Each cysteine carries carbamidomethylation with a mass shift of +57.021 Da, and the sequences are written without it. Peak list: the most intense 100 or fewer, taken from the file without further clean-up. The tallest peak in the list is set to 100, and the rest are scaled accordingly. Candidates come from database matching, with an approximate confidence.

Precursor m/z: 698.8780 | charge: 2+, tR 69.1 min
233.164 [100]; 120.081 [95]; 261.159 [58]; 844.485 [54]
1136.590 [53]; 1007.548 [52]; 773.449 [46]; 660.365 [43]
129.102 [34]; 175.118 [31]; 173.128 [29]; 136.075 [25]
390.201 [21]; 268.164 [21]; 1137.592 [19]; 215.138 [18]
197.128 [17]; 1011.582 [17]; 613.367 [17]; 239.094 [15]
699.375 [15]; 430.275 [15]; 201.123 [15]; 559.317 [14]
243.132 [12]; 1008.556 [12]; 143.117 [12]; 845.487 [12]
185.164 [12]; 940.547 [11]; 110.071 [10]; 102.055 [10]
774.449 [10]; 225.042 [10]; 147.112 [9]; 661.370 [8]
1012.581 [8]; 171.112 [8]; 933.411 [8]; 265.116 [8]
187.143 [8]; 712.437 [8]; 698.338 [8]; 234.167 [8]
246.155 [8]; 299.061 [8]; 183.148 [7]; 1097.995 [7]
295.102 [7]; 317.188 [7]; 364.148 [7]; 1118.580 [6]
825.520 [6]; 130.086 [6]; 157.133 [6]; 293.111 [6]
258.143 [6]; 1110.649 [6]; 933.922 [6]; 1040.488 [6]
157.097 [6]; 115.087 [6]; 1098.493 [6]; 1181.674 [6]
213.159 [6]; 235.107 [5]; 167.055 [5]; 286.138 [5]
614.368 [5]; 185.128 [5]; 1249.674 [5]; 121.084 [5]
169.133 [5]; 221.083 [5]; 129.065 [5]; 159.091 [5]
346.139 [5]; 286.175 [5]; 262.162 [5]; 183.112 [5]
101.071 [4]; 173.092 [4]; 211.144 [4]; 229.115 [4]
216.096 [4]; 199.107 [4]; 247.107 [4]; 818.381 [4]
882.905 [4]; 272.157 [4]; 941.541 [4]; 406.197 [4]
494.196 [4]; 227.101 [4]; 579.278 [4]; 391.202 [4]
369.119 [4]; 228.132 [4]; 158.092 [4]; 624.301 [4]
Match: FLEYALTELAAR (99%)
Modified residues: none
Calculated mass: 1395.7398 Da
Precursor mass error: +1.2 ppm
Share of listed intensity explained: 66%
Bonds covered: 11 of 11
Annotation: 175.118 [y1], 246.155 [y2], 317.188 [y3], 430.275 [y4], 559.317 [y5], 660.365 [y6], 773.449 [y7], 844.485 [y8], 1007.548 [y9], 1136.590 [y10], 1249.674 [y11], 261.159 [b2], 390.201 [b3], 624.301 [b5], 158.092 [y1-NH3], 1118.580 [y10-H2O], 233.164 [a2], 157.133 [int(AL-CO)], 185.128 [int(AL)], 187.143 [int(LT-CO)], 197.128 [int(LT-H2O)], 215.138 [int(LT)], 235.107 [int(YA)], 243.132 [int(LE)], 265.116 [int(EY-CO)], 268.164 [int(ALT-H2O)], 286.175 [int(ALT)], 293.111 [int(EY)], 346.139 [int(EYA-H2O)], 364.148 [int(EYA)], 406.197 [int(LEY)], 102.055 [immonium E], 120.081 [immonium F], 136.075 [immonium Y], 121.084 [immonium F M+1], 234.167 [a2 M+1], 262.162 [b2 M+1], 391.202 [b3 M+1], 661.370 [y6 M+1], 774.449 [y7 M+1], 845.487 [y8 M+1], 1008.556 [y9 M+1], 1137.592 [y10 M+1]

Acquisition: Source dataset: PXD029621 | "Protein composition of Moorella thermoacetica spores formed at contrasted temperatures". The specimen is from Moorella thermoacetica ATCC 39073. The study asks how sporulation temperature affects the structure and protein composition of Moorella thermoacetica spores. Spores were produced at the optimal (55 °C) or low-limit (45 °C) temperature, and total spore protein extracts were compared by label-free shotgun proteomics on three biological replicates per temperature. Sample details: strain: ATCC 39073; material: spores; treatment: sporulation at 55 °C; medium: meat liver agar; extract: total spore protein extract. Cleavage enzyme: trypsin. The mass spectrometer used was Exactive Plus, with HCD as the fragmentation method.